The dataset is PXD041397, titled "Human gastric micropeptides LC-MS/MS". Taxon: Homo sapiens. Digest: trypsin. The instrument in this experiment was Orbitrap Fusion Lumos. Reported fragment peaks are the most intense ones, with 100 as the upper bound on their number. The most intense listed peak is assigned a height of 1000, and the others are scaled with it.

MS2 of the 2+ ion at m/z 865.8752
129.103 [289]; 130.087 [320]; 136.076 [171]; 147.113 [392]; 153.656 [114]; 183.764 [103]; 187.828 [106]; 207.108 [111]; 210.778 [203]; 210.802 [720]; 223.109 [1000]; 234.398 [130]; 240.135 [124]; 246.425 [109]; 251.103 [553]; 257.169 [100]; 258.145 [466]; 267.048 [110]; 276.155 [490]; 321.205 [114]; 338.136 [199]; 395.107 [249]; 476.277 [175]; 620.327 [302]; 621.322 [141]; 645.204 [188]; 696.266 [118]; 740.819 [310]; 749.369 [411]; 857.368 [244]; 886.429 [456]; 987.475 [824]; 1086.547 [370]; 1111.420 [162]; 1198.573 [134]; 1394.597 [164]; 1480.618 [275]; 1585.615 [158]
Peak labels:
ion	m/z
y1 +K	147.113
y2 +E	276.155
y4 +TV	476.277
y6 +GS	620.327
y7 +E	749.369
y8 +H	886.429
y13	1480.618
y13^2	740.819
b2 +SY	251.103
b3 +S	338.136
y1-H2O	129.103
y1-NH3	130.087
y2-H2O	258.145
a2	223.109
immonium Y	136.076
Peptide matches:
1. SYSC[+45.9877]QVMHEGSTVEK (0.90)
Protein: Immunoglobulin lambda-like polypeptide 1 (IGLL1, P15814)
Organism: Homo sapiens
Precursor neutral mass: 1729.736 Da